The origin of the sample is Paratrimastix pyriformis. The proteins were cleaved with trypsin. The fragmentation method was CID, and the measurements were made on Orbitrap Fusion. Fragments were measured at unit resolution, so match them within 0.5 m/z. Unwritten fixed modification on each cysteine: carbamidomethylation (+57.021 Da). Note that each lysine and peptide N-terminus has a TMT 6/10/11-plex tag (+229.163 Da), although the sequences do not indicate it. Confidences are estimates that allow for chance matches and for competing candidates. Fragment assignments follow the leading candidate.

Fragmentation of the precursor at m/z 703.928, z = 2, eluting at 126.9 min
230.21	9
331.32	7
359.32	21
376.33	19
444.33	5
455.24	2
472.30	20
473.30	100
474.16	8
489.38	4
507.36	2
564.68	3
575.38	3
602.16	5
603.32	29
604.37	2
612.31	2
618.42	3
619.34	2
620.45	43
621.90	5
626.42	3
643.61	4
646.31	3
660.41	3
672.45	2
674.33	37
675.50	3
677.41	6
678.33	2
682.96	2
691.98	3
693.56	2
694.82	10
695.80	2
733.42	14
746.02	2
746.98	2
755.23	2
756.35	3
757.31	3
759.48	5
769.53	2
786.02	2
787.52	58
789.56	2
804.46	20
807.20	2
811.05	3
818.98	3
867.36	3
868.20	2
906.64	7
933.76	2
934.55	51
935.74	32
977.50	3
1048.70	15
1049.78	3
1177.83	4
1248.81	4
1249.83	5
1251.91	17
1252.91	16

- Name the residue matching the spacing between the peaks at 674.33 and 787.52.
  They sit 113.19 apart, and that matches leucine or isoleucine (L/I) (residue mass 113.08).

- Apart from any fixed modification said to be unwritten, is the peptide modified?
  No, nothing to report.

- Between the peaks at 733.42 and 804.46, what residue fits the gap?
  That is a gap of 71.04, so it matches alanine (A) (residue mass 71.04).

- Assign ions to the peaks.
  473.30 → y_2
787.52 → b_5
934.55 → b_6
620.45 → y_3
674.33 → b_4
935.74 → b_6 iso1
603.32 → b_3
359.32 → b_1
804.46 → y_5
472.30 → b_2
376.33 → y_1
1048.70 → y_7
733.42 → y_4
694.82 → precursor-H2O(2+)
474.16 → y_2 iso1
331.32 → a_1
906.64 → a_6
444.33 → a_2
759.48 → a_5
575.38 → a_3
675.50 → b_4 iso1
1049.78 → y_7 iso1
604.37 → b_3 iso1
769.53 → b_5-H2O

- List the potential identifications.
  EIMALFPK - confident, 99%

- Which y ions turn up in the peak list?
  y1, y2, y3, y4, y5 and y7.

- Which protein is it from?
  Ribosome production factor 1 (PAPYR_6219, A0ABQ8UI52), residues 1025 to 1032.

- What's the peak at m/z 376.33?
  At m/z 376.33: y_1, corresponding to the last residue (K), charge 1+.